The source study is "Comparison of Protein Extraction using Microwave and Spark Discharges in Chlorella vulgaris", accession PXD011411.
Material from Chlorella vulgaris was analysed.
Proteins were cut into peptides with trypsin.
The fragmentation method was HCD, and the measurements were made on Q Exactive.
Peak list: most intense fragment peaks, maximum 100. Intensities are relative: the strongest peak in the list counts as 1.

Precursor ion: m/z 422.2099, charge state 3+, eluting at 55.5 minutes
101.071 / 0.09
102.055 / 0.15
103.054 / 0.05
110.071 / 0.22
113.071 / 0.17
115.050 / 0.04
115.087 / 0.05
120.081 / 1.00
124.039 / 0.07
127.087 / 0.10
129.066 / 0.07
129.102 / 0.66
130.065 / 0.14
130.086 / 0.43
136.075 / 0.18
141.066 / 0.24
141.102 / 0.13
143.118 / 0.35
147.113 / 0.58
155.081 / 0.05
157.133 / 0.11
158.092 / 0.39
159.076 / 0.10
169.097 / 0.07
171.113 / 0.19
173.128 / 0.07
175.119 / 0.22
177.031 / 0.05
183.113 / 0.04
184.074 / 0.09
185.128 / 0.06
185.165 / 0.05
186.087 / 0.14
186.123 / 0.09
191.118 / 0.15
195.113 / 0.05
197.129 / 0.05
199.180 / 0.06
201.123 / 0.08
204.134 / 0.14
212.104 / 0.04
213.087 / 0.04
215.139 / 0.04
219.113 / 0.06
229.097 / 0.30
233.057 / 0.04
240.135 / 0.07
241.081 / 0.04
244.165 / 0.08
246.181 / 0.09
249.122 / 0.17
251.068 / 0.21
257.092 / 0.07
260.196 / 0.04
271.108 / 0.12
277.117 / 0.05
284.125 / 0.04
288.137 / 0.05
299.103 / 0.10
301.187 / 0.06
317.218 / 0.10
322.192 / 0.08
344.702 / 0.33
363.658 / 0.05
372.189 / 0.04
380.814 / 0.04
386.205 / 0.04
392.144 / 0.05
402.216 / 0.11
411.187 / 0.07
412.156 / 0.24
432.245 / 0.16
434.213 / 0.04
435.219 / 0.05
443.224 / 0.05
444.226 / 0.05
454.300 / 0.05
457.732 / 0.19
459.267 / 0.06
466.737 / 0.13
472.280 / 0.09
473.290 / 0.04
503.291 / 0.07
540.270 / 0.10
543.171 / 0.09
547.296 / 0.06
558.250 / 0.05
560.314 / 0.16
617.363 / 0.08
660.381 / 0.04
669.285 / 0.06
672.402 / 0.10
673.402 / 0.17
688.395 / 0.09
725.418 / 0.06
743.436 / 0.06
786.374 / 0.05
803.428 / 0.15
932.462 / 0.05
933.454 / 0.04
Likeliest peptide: NAFEDAK[Carbamidomethyl]DAVK, 85% / another sequence or form, 15%
Elemental formula: C54H85N15O20
Monoisotopic mass: 1263.6095 Da
Share of listed intensity explained: 41%
Cleavages seen: 9 of 10
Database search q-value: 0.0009
Measured neutral mass: 1263.608 Da
Peak labels: 147.113 -> y1 +K, 246.181 -> y2 +V, 317.218 -> y3 +A, 432.245 -> y4 +D, 617.363 -> y5 +K[Carbamidomethyl], 688.395 -> y6 +A, 344.702 -> y6^2, 803.428 -> y7 +D, 402.216 -> y7^2, 932.462 -> y8 +E, 466.737 -> y8^2, 540.270 -> y9^2 +F, 186.087 -> b2 +NA, 129.102 -> y1-18, 130.086 -> y1-17, 457.732 -> y8-18^2, 158.092 -> a2, 372.189 -> int(DAK[Carbamidomethyl]), 392.144 -> int(FED), 443.224 -> int(AK[Carbamidomethyl]DA), 102.055 -> Imm-E, 120.081 -> Imm-F